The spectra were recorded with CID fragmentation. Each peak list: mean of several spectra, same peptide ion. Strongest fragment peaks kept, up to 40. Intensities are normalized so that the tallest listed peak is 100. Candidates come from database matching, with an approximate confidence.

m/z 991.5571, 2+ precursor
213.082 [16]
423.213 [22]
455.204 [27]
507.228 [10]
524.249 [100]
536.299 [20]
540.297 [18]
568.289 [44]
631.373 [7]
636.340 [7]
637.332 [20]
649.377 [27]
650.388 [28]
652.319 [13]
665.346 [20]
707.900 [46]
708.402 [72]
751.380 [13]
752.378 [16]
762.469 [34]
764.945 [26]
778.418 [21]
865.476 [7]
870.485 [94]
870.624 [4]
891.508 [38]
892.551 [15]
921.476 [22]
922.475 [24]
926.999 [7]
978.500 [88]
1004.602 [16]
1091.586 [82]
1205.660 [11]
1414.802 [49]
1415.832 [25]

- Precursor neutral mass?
  Result 1981.100 Da; calc: (m/z − 1.00728) × 2.

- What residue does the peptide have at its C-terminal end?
  R, that is, arginine.

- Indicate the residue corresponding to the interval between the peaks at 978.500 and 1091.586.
  That is a gap of 113.086, so it matches leucine or isoleucine (L/I) (residue mass 113.084).

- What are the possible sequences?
  LEPDLPLIIGGINIPHDR
Assignment confidence: near certain, 99%

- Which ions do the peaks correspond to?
  * 524.249 = y4
* 637.332 = y5
* 751.380 = y6
* 921.476 = y8
* 978.500 = y9
* 1091.586 = y10
* 1414.802 = y13
* 707.900 = y13++
* 870.485 = y16++
* 455.204 = b4
* 568.289 = b5
* 665.346 = b6
* 778.418 = b7
* 891.508 = b8
* 1004.602 = b9
* 507.228 = y4-NH3
* 650.388 = y12-H2O++
* 540.297 = a5
* 213.082 = internal PD
* 423.213 = internal PDLP
* 536.299 = internal PDLPL
* 649.377 = internal PDLPLI
* 708.402 = y13++ isotope
* 922.475 = y8 isotope

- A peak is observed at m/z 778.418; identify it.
  The signal at m/z 778.418 is annotated b7: the first 7 residues (LEPDLPL), charge 1+.

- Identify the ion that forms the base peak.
  The peak at m/z 524.249 comes from y4, that is, the last 4 residues (PHDR), charge 1+.

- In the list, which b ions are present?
  b4, b5, b6, b7, b8 and b9.

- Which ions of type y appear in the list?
  y4, y5, y6, y8, y9, y10, y13 and y16.